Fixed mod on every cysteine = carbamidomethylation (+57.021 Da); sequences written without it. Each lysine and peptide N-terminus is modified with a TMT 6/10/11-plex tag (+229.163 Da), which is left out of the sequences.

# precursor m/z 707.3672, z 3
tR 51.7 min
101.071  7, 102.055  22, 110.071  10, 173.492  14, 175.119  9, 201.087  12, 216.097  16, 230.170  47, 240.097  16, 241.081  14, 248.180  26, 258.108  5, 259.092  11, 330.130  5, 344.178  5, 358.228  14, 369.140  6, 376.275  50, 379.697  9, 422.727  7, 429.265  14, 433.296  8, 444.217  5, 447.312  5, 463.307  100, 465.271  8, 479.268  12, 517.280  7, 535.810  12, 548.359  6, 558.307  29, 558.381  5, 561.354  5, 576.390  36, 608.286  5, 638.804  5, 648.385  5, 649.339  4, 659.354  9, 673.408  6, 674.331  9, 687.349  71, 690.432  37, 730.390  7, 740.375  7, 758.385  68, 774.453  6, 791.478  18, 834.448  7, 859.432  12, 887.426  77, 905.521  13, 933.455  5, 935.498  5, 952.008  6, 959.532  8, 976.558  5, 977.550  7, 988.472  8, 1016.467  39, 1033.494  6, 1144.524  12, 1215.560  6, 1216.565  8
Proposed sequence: QAEEAEEQANTNLSK, probability 99%
Mods: only the fixed ones
Formula: C82[13C]8H148N22[15N]2O34
Precursor mass error: -0.1 ppm
Explained intensity: 79%
Backbone bonds with an ion: 14 of 14
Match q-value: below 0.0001
Order not shown by the fragments: none
Explained peaks:
101.071  7 <Q immonium>, 102.055  22 <E immonium>, 110.071  10 <?>, 173.492  14 <?>, 175.119  9 <?>, 201.087  12 <AE internal>, 216.097  16 <NT internal>, 230.170  47 <intact tag>, 240.097  16 <EQ-H2O internal>, 241.081  14 <EE-H2O internal>, 248.180  26 <?>, 258.108  5 <EQ internal>, 259.092  11 <EE internal>, 330.130  5 <AEE internal>, 344.178  5 <?>, 358.228  14 <b(1)>, 369.140  6 <?>, 376.275  50 <y(1)>, 379.697  9 <?>, 422.727  7 <?>, 429.265  14 <b(2)>, 433.296  8 <?>, 444.217  5 <?>, 447.312  5 <?>, 463.307  100 <y(2)>, 465.271  8 <?>, 479.268  12 <?>, 517.280  7 <?>, 535.810  12 <?>, 548.359  6 <?>, 558.307  29 <b(3)>, 558.381  5 <y(3)-H2O>, 561.354  5 <?>, 576.390  36 <y(3)>, 608.286  5 <?>, 638.804  5 <?>, 648.385  5 <?>, 649.339  4 <?>, 659.354  9 <a(4)>, 673.408  6 <y(4)-NH3>, 674.331  9 <?>, 687.349  71 <b(4)>, 690.432  37 <y(4)>, 730.390  7 <a(5)>, 740.375  7 <b(5)-H2O>, 758.385  68 <b(5)>, 774.453  6 <y(5)-NH3>, 791.478  18 <y(5)>, 834.448  7 <?>, 859.432  12 <a(6)>, 887.426  77 <b(6)>, 905.521  13 <y(6)>, 933.455  5 <?>, 935.498  5 <?>, 952.008  6 <?>, 959.532  8 <y(7)-NH3>, 976.558  5 <y(7)>, 977.550  7 <?>, 988.472  8 <a(7)>, 1016.467  39 <b(7)>, 1033.494  6 <?>, 1144.524  12 <b(8)>, 1215.560  6 <b(9)>, 1216.565  8 <b(9) M+1>

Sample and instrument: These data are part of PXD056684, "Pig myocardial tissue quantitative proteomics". The biological source of the sample is Sus scrofa domesticus. The sample: strain: Large White; material: myocardial tissue. Cleaved with trypsin. Mass spectrometer: Orbitrap Fusion. Fragmentation method: HCD.